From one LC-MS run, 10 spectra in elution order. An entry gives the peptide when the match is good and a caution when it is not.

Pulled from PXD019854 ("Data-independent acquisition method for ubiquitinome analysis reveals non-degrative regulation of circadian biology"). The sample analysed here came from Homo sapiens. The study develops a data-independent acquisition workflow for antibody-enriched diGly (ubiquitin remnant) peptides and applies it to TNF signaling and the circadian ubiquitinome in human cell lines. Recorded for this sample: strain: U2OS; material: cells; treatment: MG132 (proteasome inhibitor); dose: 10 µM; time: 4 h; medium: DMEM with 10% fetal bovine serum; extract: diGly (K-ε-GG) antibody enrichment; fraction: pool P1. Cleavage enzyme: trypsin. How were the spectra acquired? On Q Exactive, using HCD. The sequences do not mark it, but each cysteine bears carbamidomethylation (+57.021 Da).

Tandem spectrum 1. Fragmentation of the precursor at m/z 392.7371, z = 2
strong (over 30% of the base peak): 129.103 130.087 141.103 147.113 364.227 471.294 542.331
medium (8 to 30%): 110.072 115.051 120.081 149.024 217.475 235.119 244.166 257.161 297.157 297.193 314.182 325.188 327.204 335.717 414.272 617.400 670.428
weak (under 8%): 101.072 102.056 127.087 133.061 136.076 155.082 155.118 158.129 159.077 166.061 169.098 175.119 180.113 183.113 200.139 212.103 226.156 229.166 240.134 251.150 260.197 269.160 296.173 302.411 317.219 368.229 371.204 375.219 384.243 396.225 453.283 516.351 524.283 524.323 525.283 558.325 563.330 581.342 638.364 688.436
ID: K[GG]AGPGLK
P(correct): 0.60
Next best: NKAPGLGK (prob. 0.35)
Another sequence also explains some of the peaks.
Measured neutral mass: 783.460 Da
Marked peaks (best match): 147.11 is y1; 260.20 is y2; 317.22 is y3; 414.27 is y4; 471.29 is y5; 542.33 is y6; 314.18 is b2; 371.20 is b3; 525.28 is b5; 638.36 is b6; 129.10 is y1-H2O; 130.09 is y1-NH3; 296.17 is b2-H2O; 297.16 is b2-NH3; 212.10 is int(GPG); 325.19 is int(GPGL)

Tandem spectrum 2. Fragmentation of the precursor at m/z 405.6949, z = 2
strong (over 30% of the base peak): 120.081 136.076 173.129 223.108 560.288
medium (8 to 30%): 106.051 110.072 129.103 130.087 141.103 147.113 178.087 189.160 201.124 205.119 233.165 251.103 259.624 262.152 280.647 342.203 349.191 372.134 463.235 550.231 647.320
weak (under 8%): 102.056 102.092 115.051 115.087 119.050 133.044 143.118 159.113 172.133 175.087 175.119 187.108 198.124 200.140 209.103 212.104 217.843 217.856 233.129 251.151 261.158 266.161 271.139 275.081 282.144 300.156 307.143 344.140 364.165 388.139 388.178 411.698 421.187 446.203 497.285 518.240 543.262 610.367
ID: FIADGCK
P(correct): 0.30
Next best: another sequence or form (prob. 0.70)
Measured neutral mass: 809.375 Da
Marked peaks: 147.11 is y1; 307.14 is y2; 364.17 is y3; 550.23 is y5; 261.16 is b2; 129.10 is y1-H2O; 130.09 is y1-NH3; 233.17 is a2; 120.08 is F immonium; 133.04 is C(cam) immonium

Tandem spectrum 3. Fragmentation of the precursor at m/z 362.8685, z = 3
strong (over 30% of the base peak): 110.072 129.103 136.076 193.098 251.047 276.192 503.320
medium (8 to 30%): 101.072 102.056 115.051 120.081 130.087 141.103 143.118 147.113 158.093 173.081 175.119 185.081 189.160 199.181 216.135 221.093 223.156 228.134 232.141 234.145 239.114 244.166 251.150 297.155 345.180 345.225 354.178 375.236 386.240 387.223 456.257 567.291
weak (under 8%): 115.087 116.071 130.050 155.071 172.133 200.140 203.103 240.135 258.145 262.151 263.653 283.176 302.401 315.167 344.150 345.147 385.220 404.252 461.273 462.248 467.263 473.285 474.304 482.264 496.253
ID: EK[GG]LEQLGR
P(correct): 0.70
Next best: another sequence or form (prob. 0.30)
Measured neutral mass: 1085.584 Da
Marked peaks: 175.12 is y1; 232.14 is y2; 345.23 is y3; 473.29 is y4; 158.09 is y1-NH3; 456.26 is y4-NH3; 354.18 is b2-H2O; 467.26 is b3-H2O; 102.06 is a1; 101.07 is Q immonium

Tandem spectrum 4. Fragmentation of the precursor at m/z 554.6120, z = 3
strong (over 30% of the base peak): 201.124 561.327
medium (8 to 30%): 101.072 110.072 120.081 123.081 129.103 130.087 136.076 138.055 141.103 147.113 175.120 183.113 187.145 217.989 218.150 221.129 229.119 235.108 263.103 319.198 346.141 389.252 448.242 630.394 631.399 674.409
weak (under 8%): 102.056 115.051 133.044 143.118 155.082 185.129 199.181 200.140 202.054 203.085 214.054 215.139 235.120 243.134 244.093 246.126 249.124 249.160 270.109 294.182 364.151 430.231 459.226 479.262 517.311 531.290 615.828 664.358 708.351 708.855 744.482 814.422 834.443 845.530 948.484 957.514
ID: DLQDK[GG]NCLLETAK
P(correct): 0.99
Mass error: +3.1 ppm
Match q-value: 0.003
Protein match: Rho-associated protein kinase 2 (ROCK2, O75116)
Measured neutral mass: 1660.814 Da
Marked peaks: 147.11 is y1; 218.15 is y2; 319.20 is y3; 448.24 is y4; 561.33 is y5; 674.41 is y6; 834.44 is y7; 948.48 is y8; 229.12 is b2; 129.10 is y1-H2O; 130.09 is y1-NH3; 200.14 is y2-H2O; 430.23 is y4-H2O; 708.35 is y11-H2O²⁺; 201.12 is a2; 101.07 is Q immonium; 102.06 is E immonium; 133.04 is C(cam) immonium; 708.86 is y11-H2O²⁺ 13C

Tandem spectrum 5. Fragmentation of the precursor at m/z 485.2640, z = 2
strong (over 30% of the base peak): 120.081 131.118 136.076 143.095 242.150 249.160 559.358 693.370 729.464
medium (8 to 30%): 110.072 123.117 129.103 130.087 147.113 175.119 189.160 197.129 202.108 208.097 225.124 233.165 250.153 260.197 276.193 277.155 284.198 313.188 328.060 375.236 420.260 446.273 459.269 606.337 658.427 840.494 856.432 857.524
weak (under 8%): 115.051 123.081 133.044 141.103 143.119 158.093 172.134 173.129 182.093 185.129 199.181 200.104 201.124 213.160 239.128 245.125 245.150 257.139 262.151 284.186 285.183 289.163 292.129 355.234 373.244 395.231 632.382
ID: IYSFGLGGR
P(correct): 0.90
Mass error: +5.6 ppm
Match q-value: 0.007
Protein match: Sortilin (SORT1, Q99523)
Measured neutral mass: 968.513 Da
Marked peaks: 175.12 is y1; 289.16 is y3; 459.27 is y5; 606.34 is y6; 693.37 is y7; 856.43 is y8; 277.16 is b2; 158.09 is y1-NH3; 249.16 is a2; 292.13 is int(SFG); 120.08 is F immonium; 136.08 is Y immonium
Another precursor seems to contribute: IQAVLALSR/2 at m/z 485.81, with 242.15 is b2; 262.15 is y2; 313.19 is b3; 375.24 is y3; 446.27 is y4; 559.36 is y5; 658.43 is y6; 729.46 is y7; 857.52 is y8

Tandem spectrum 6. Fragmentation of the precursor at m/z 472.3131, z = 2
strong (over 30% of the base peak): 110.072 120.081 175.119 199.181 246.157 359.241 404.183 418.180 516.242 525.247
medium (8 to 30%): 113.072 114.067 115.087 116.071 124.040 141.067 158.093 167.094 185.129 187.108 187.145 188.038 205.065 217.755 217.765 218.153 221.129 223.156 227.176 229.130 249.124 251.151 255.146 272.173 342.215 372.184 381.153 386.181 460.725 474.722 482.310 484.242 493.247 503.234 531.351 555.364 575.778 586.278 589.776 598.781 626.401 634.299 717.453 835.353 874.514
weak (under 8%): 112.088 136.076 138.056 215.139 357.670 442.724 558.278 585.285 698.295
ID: no confident match
Measured neutral mass: 942.612 Da

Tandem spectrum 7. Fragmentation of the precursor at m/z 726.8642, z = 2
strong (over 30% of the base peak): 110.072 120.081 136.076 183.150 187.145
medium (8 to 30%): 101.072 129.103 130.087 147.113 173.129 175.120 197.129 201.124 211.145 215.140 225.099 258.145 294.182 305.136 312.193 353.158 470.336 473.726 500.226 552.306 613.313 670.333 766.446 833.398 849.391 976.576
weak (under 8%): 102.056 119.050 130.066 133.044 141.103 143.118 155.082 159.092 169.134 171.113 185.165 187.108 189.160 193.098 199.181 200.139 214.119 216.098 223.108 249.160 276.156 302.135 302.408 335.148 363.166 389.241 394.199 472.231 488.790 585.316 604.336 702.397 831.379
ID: no peptide assigned
Measured neutral mass: 1451.714 Da

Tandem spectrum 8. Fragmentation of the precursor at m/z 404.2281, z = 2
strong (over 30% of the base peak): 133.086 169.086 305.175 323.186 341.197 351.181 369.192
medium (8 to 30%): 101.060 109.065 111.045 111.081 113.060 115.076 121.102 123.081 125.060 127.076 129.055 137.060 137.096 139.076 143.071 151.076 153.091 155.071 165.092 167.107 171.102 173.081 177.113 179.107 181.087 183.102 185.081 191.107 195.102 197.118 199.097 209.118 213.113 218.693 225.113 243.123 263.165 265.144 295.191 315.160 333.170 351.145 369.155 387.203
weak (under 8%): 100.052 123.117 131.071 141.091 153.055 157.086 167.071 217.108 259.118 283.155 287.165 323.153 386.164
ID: no confident match
Measured neutral mass: 806.442 Da

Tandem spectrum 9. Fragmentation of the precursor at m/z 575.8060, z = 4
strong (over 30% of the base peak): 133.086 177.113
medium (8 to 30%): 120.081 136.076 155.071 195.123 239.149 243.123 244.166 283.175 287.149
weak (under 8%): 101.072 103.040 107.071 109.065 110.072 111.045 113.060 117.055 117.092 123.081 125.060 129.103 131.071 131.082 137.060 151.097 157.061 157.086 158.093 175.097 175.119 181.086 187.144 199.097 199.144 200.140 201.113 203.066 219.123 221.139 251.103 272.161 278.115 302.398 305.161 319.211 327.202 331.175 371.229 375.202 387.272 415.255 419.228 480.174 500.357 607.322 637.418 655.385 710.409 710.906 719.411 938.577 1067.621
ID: unassigned
Measured neutral mass: 2299.195 Da

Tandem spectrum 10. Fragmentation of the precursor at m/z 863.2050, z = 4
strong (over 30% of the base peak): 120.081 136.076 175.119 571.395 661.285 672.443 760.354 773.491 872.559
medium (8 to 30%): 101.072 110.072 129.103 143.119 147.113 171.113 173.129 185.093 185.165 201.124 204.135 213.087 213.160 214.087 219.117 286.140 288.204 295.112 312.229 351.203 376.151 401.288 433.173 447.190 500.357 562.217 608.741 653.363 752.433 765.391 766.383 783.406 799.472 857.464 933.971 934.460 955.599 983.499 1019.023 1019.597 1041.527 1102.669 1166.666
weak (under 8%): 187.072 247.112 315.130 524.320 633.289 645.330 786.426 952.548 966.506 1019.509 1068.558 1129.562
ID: none found
Measured neutral mass: 3448.791 Da